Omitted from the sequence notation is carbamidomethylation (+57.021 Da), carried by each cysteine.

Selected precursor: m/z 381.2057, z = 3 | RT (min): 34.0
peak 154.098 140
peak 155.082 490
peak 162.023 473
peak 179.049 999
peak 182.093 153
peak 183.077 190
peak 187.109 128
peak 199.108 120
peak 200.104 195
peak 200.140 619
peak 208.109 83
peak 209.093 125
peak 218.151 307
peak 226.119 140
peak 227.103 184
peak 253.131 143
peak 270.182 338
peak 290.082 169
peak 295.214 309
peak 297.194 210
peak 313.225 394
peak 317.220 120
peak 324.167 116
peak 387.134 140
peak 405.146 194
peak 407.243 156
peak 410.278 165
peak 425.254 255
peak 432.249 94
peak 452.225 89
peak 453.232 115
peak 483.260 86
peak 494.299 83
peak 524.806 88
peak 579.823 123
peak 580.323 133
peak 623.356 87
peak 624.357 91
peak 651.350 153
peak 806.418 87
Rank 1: AKLPAKQPEC (firm, 99%)
PTMs: only the fixed ones
Formula: C49H84N14O15S
Monoisotopic mass: 1140.5961 Da
Cleavages seen: 5 of 9
From protein: Adenylate/guanylate cyclase (SPO3455, Q5LMV7)
Species: Ruegeria pomeroyi
Precursor neutral mass: 1140.595 Da
Stretches of unproven order: A1-K2, A5-Q7, P8-E9
Matched peaks: y1 at 179.049, y3 at 405.146, b2 at 200.140, b3 at 313.225, b4 at 410.278, y2-H2O at 290.082, y3-H2O at 387.134, b3-H2O at 295.214, int PAK at 297.194, int PAKQ at 425.254, int KQPE at 483.260, int PAKQPE at 651.350

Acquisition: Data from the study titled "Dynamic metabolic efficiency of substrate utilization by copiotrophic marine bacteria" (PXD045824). Species listed for the study: Alteromonas macleodii and Ruegeria pomeroyi DSS-3. Experimental condition: strain: DSS-3; material: cells; medium: acetate. The digestion used trypsin. Acquired on Orbitrap Fusion.